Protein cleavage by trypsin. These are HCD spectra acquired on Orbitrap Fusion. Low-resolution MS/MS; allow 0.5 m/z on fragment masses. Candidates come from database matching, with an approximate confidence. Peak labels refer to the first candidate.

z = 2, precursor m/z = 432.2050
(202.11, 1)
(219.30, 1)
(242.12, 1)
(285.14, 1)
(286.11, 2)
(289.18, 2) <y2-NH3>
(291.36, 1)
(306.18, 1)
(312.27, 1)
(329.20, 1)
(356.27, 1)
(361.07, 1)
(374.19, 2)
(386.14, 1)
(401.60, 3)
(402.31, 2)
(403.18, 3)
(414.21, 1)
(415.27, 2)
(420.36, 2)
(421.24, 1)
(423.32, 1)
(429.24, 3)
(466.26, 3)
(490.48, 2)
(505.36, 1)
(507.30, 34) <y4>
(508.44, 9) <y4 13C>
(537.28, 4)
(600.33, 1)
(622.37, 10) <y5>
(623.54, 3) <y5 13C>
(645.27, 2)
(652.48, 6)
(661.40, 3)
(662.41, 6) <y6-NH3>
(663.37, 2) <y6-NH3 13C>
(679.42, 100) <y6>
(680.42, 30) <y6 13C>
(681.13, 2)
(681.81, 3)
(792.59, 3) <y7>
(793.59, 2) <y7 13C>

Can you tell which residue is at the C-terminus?
Arginine (R)

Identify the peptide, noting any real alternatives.
ALGDSNMR (almost certain)

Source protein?
Glutamate--tRNA ligase, cytoplasmic (At5g26710, O82462), residues 671 to 678; number of other genes with the same peptide: 3.